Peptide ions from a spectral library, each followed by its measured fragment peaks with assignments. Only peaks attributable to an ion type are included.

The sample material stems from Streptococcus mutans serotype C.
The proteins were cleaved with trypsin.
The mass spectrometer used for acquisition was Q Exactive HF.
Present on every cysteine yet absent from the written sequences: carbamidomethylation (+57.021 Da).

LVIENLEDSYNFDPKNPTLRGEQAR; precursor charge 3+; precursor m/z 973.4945
213.16	304	b2+
215.14	22	internal TL
243.13	89	internal IE
326.24	32	b3+
342.20	22	internal VIE
357.18	130	internal IEN
374.21	36	y3+
470.26	30	internal IENL
514.28	41	y9++
552.30	38	b5-NH3+
682.42	30	b6+
683.88	999	y12++
741.39	24	y13++
871.94	61	y15++
953.47	67	y16++
997.00	190	y17++
1010.52	23	y9-NH3+
1054.52	152	y18++
1110.01	24	y19-H2O++
1110.53	23	y19-NH3++
1119.03	172	y19++
1175.56	84	y20++
1232.61	141	y21++
1288.12	29	y22-H2O++
1297.11	132	y22++
1345.15	29	y23-NH3++
1349.70	25	y12-NH3+
1353.65	37	y23++
1354.14	107	y23++ M+1
1366.75	169	y12+
Posterior probability: 0.99

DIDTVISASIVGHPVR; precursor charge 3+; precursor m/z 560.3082
175.12	93	y1+
199.07	64	internal DT-H2O
201.12	999	a2+
217.08	109	internal DT
229.12	177	b2+
316.15	70	a3+
344.15	55	b3+
371.24	136	y3+
427.18	89	b4-H2O+
445.19	63	b4+
508.30	83	y4+
511.79	51	y10++
565.32	224	y5+
664.39	293	y6+
777.47	90	y7+
864.50	212	y8+
935.54	131	y9+
1022.57	386	y10+
1135.66	119	y11+
Posterior probability: 0.99

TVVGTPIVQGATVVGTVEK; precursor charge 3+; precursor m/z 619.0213
129.10	64	y1-H2O+
173.13	999	a2+
183.15	152	internal PI-CO
201.12	431	b2+
211.14	133	internal PI
228.13	50	internal VQ
258.14	112	y2-H2O+
276.15	57	y2+
310.21	67	internal PIV
375.22	53	y3+
440.25	70	b5-H2O+
458.26	62	b5+
533.29	237	y5+
632.36	271	y6+
650.38	83	b7-H2O+
668.39	64	b7+
731.43	90	y7+
832.47	123	y8+
903.51	54	y9+
942.53	52	y10-H2O+
960.53	259	y10+
1071.56	88	y11-NH3+
1088.59	96	y11+
1187.66	66	y12+
Posterior probability: 0.99